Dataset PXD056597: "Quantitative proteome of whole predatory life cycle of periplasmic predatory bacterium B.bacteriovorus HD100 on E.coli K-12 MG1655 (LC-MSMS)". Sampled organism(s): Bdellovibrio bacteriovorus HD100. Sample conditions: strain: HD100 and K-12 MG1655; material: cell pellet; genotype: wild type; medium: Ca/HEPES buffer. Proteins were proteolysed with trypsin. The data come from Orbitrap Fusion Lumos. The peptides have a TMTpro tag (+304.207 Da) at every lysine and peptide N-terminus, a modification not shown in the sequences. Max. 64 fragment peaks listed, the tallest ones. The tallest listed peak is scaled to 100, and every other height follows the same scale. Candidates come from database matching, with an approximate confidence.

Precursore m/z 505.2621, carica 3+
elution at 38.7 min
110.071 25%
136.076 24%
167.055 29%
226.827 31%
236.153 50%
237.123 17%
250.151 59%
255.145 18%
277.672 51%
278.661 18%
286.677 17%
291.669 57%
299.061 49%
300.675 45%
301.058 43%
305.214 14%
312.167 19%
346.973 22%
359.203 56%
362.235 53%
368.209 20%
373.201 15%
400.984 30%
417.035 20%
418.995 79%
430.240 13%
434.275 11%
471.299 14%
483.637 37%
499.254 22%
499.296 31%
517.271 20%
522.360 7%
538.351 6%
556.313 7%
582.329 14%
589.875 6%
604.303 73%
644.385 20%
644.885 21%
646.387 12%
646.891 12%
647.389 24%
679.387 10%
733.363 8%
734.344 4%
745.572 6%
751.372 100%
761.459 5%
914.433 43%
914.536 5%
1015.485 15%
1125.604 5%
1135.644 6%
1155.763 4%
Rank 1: GHTYFSSTGPR
Assignment confidence: secure, 99%
Next best: -
Formula: C61[13C]7H101N17[15N]2O20 | Matched intensity: 48% | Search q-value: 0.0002 | Protein: PtrB protein (ptrB, Q6MII2) | Residues: 140-150 | Species: Bdellovibrio bacteriovorus | Observed mass: 1512.764 Da
Annotation:
  430.240 y4
  517.271 y5 +S
  604.303 y6 +S
  751.372 y7 +F
  914.433 y8 +Y
  1015.485 y9 +T
  362.235 b1 +G
  499.296 b2 +H
  250.151 b2^2
  300.675 b3^2 +T
  499.254 b6^2 +YFS
  255.145 y2-17
  312.167 y3-17
  733.363 y7-18
  734.344 y7-17
  582.329 b3-18
  291.669 b3-18^2
  373.201 b4-18^2
  471.299 a2
  110.071 immonium H
  136.076 immonium Y
  305.214 tag ion